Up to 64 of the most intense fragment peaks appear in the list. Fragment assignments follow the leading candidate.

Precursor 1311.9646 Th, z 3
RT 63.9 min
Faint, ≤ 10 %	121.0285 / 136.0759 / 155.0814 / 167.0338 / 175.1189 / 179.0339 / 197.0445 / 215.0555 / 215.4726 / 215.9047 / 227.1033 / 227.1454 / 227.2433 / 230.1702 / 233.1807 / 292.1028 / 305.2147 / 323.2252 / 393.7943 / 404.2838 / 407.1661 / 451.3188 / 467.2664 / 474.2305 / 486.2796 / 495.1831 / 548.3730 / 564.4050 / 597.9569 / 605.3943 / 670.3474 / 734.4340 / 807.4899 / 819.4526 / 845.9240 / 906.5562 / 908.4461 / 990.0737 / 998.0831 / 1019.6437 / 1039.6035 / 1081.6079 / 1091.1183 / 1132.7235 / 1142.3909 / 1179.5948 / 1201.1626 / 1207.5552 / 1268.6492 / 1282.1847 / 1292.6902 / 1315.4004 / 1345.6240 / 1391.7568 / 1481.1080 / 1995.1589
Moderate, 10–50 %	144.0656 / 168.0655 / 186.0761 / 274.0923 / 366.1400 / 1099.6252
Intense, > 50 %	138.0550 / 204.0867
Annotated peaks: [(138.0550, "HexNAc fragment oxonium"), (144.0656, "HexNAc fragment oxonium"), (168.0655, "HexNAc-2H2O oxonium"), (186.0761, "HexNAc-H2O oxonium"), (204.0867, "HexNAc oxonium"), (274.0923, "NeuAc-H2O oxonium"), (292.1028, "NeuAc oxonium"), (305.2147, "tag ion"), (366.1400, "HexHexNAc oxonium"), (451.3188, "y(1)"), (564.4050, "y(2)"), (807.4899, "y(4)"), (906.5562, "y(5)"), (998.0831, "Y0++"), (1019.6437, "y(6)"), (1099.6252, "Y1++"), (1132.7235, "y(7)"), (1201.1626, "Y2++"), (1282.1847, "Y3++"), (1995.1589, "Y0")]
Candidate sequences: {"[+304.2071]-EVNDTLLVNELK[+304.2071] plus an N-glycan near 1939 Da; its composition is open": "90%"}

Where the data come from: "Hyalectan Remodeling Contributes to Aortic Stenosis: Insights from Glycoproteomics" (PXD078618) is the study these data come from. Sample: Homo sapiens. Experimental condition: material: aortic valve leaflet; extract: guanidine HCl extract, glycopeptide enriched (HILIC-Z); multiplexed groups: control valve, noncalcified and calcified regions of diseased valve, pooled reference. Digest: trypsin. Acquired on Orbitrap Ascend with HCD.